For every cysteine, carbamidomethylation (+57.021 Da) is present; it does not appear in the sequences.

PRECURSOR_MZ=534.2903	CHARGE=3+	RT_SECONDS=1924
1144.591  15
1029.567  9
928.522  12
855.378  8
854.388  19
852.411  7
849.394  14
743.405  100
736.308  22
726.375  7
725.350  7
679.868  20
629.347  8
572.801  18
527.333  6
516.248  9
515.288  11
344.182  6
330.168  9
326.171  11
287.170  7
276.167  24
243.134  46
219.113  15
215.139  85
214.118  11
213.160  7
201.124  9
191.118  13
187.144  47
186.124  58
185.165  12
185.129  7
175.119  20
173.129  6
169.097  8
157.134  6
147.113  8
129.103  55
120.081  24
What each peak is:
175.119 y(1)
276.167 y(2)
743.405 y(6)
928.522 y(8)
1029.567 y(9)
515.288 y(9)²⁺
1144.591 y(10)
572.801 y(10)²⁺
629.347 y(11)²⁺
679.868 y(12)²⁺
243.134 b(2)
344.182 b(3)
726.375 y(6)-NH3
326.171 b(3)-H2O
215.139 a(2)
186.124 int GK
287.170 int TGK
330.168 int TLD
Suggested sequence: LETLDTGKPIQETR [high]
Elemental formula: C68H117N19O25
Backbone bonds with an ion: 8 of 13
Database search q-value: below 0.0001
Source protein: Betaine aldehyde dehydrogenase (Pden_1897, A1B398)
Position in protein: 90-103
Organism: Paracoccus denitrificans
Residues whose order the peaks leave open: L1-E2, G7-K8, P9-E12

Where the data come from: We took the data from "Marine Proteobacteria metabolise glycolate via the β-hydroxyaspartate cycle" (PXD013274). The biological source of the sample is Paracoccus denitrificans PD1222. Conditions of this sample: strain: PD1222; material: cells; time: mid-exponential phase; extract: SDS lysate, tryptic peptides (SP3). The proteins underwent trypsin digestion. The instrument was Q Exactive.